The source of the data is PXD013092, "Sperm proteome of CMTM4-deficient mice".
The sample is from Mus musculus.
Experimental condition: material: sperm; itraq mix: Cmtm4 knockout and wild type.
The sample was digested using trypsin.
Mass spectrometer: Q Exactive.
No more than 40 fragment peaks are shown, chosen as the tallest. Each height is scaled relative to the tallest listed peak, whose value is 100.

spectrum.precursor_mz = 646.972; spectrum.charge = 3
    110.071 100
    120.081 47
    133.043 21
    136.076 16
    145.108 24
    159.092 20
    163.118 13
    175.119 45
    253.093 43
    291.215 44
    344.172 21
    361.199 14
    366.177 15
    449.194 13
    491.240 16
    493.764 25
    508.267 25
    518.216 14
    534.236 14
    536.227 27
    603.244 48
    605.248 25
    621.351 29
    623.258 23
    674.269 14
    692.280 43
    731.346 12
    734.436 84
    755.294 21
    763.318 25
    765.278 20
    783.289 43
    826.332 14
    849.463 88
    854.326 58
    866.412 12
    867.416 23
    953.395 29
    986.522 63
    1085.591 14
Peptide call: [iTRAQ4plex]-SC[Carbamidomethyl]GSSC[Carbamidomethyl]AVHDLIFWR - 0.99
Mods: an iTRAQ 4-plex tag on the N-terminus, carbamidomethylation on C2 and carbamidomethylation on C6 | Formula: C81[13C]3H127N24[15N]O24S2 | Explained intensity: 83% | Order not fixed by the main ion series: S1-G3
Matched peaks:
- 110.071: imm(H)
- 120.081: imm(F)
- 133.043: imm(C(cam))
- 145.108: cleaved tag
- 159.092: imm(W)
- 175.119: y(1)
- 253.093: int. HD
- 344.172: y(2)-NH3
- 361.199: y(2)
- 366.177: int. HDL
- 449.194: b(3)
- 491.240: y(3)-NH3
- 493.764: y(7)(2+)
- 508.267: y(3)
- 518.216: b(4)-H2O
- 536.227: b(4)
- 603.244: b(10)(2+)
- 605.248: b(5)-H2O
- 621.351: y(4)
- 623.258: b(5)
- 734.436: y(5)
- 755.294: a(6)
- 765.278: b(6)-H2O
- 783.289: b(6)
- 826.332: a(7)
- 849.463: y(6)
- 854.326: b(7)
- 953.395: b(8)
- 986.522: y(7)
- 1085.591: y(8)